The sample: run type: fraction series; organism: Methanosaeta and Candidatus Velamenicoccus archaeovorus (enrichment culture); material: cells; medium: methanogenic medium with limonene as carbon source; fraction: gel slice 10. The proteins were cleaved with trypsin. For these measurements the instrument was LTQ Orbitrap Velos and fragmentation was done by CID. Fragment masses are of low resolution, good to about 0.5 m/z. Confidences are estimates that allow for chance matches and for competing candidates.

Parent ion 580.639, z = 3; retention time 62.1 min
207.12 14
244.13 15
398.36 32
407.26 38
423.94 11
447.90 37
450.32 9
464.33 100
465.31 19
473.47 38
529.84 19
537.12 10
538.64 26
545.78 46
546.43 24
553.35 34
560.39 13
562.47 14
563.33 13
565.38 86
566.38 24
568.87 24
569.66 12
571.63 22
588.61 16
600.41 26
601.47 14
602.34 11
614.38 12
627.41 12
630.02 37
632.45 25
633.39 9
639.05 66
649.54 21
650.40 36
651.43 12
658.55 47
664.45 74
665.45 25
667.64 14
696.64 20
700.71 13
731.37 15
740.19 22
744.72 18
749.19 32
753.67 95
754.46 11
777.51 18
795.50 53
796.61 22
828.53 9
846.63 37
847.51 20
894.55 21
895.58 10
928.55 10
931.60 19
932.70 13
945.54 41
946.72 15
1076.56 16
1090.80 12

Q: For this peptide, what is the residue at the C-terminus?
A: K, that is, lysine.

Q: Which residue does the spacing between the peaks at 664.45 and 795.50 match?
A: Peak-to-peak difference 131.05; matches methionine (M), residue mass 131.04.

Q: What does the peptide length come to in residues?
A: A total of 16 residues.

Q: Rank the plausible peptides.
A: SFNTSLPVVMVTGYPK, probability 99%

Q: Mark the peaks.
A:
y2 +PK: 244.13
y3 +Y: 407.26
y4 +G: 464.33
y5 +T: 565.38
y6 +V: 664.45
y7 +M: 795.50
y7²⁺: 398.36
y8 +V: 894.55
y8²⁺: 447.90
y10 +PV: 1090.80
y10²⁺: 545.78
y13²⁺ +TSL: 696.64
y14²⁺ +N: 753.67
b4: 450.32
b6 +SL: 650.40
b8 +PV: 846.63
b8²⁺: 423.94
b9 +V: 945.54
b9²⁺: 473.47
b10 +M: 1076.56
b11²⁺ +V: 588.61
b12²⁺ +T: 639.05
b13²⁺ +G: 667.64
b14²⁺ +Y: 749.19
y7-H2O: 777.51
b6-H2O: 632.45
b8-H2O: 828.53
b10-H2O²⁺: 529.84
b12-H2O²⁺: 630.02
b13-H2O²⁺: 658.55
a2: 207.12
y4+i: 465.31
y5+i: 566.38
b6+i: 651.43
y6+i: 665.45
y7+i: 796.61
b8+i: 847.51
y8+i: 895.58
b9+i: 946.72

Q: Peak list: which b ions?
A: b4, b6, b8, b9, b10, b11, b12, b13 and b14.

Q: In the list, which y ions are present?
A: y2, y3, y4, y5, y6, y7, y8, y10, y13 and y14.

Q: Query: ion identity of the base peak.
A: It is y4 at m/z 464.33: the last 4 residues (GYPK), charge 1+.

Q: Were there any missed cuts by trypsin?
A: No missed cleavages.